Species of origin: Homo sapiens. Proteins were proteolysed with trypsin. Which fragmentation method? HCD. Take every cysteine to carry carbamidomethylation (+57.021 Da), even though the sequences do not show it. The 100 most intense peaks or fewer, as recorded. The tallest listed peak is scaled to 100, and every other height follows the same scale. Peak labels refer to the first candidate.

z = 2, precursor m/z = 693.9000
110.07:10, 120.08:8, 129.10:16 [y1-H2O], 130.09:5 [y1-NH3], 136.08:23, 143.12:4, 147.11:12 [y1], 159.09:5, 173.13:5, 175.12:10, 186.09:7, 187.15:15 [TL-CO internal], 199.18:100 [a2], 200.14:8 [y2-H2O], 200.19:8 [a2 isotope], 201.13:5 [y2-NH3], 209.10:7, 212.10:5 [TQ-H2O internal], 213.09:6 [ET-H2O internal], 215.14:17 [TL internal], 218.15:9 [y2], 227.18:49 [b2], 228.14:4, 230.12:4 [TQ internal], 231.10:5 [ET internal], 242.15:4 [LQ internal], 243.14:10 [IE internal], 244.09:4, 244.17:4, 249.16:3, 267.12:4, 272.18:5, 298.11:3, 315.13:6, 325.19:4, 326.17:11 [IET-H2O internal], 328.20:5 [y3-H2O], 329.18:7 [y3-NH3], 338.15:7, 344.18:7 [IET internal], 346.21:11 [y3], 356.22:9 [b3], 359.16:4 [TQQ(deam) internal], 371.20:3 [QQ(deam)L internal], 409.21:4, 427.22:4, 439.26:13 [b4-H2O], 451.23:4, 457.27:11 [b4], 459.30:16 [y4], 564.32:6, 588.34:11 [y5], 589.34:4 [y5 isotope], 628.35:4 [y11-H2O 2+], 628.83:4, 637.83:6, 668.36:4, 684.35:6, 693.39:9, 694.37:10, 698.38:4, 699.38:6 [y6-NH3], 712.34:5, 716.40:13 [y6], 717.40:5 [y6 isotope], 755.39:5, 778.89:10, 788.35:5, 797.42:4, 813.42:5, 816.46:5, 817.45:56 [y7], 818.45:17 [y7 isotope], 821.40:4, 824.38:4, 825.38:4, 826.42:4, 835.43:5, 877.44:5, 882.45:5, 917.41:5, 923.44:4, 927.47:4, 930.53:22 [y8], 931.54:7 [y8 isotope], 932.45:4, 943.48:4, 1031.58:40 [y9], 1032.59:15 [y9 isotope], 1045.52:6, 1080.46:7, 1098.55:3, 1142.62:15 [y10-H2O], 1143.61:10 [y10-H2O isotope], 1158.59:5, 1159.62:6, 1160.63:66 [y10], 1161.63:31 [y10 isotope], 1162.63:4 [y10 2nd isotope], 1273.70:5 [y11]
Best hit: IIETLTQQ(deam)LQAK
Confidence: 0.98
Modified residues: deamidation on Q8 | Molecular formula: C61H107N15O21 | Calculated monoisotopic mass: 1385.7766 Da | Explained intensity: 70% | Cleavages seen: 11 of 11 | Source protein: Prefoldin subunit 2 (PFDN2, Q9UHV9) | Protein positions: 100-111 | Protein's organism: Homo sapiens | Order taken from the database: none